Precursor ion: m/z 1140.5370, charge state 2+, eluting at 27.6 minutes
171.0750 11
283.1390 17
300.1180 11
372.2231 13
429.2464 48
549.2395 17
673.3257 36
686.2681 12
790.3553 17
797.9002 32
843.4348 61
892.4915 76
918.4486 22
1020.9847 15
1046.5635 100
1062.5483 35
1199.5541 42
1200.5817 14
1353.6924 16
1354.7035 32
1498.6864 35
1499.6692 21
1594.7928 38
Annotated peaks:
* 372.2231 = y(4)
* 429.2464 = y(5) +G
* 892.4915 = y(10)
* 1046.5635 = y(12) +PG
* 1353.6924 = y(15) +P(+15.99)GH
* 1594.7928 = y(18) +P(+15.99)GA
* 797.9002 = y(18)++
* 918.4486 = y(21)++ +P(+15.99)GA
* 686.2681 = b(8)
* 171.0750 = int P(+15.99)G
* 283.1390 = int GPAG
* 549.2395 = int P(+15.99)GAP(+15.99)GH
Interpretation: GENGSP(+15.99)GAP(+15.99)GAP(+15.99)GHPGPP(+15.99)GPVGPAGK (0.30)
Precursor neutral mass: 2279.059 Da

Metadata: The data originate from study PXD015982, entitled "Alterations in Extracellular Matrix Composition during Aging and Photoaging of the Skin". Sample organism: Homo sapiens. Sample conditions: material: skin, forearm (sun-exposed); extract: insoluble ECM fraction (CNBr digest). The digest was prepared with trypsin. These spectra were measured on LTQ Orbitrap Velos.